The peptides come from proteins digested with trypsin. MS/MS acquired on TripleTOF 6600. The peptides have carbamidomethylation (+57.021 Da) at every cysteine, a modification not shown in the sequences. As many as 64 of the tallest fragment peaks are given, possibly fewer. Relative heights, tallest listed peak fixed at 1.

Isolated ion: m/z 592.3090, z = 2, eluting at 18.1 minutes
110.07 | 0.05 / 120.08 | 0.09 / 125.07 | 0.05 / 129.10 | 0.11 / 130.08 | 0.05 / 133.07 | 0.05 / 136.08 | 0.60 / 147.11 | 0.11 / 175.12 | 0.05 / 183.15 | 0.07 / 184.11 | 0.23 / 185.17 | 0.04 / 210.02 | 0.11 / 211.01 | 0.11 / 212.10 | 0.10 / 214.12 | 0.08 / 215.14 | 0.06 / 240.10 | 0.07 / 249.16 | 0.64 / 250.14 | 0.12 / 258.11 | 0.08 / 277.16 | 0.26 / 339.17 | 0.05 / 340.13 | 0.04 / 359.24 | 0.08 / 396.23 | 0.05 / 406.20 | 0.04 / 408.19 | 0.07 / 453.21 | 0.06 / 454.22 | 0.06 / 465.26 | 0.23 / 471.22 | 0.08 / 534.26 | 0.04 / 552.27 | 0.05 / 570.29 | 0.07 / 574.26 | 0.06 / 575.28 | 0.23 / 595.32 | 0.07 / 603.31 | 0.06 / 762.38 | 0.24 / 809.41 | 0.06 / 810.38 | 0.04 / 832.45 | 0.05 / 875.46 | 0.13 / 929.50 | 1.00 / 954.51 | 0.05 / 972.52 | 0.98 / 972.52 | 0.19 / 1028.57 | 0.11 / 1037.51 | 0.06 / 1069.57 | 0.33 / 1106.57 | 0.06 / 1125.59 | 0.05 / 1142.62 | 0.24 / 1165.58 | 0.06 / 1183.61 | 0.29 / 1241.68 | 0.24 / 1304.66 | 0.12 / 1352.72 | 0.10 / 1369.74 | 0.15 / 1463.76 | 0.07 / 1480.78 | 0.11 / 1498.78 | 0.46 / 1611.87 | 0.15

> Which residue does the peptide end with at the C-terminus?
That is lysine (K).

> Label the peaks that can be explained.
129.10 (y(1)-H2O), 147.11 (y(1)), 184.11 (a(2)), 212.10 (b(2)), 762.38 (y(6)), 875.46 (y(7)), 954.51 (y(8)-H2O), 972.52 (y(8)), 1037.51 (b(9)), 1069.57 (y(9)), 1183.61 (precursor)

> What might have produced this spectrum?
1. NPPINEQMLK - high

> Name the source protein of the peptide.
UPF0154 protein BT9727_3434 (BT9727_3434, Q6HFC1), residues 36 to 45.

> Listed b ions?
b2 and b9.

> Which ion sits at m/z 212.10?
m/z 212.10 is b(2): the first 2 residues (NP), charge 1+.

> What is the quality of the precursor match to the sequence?
Calc. m/z 592.3106, error -2.7 ppm.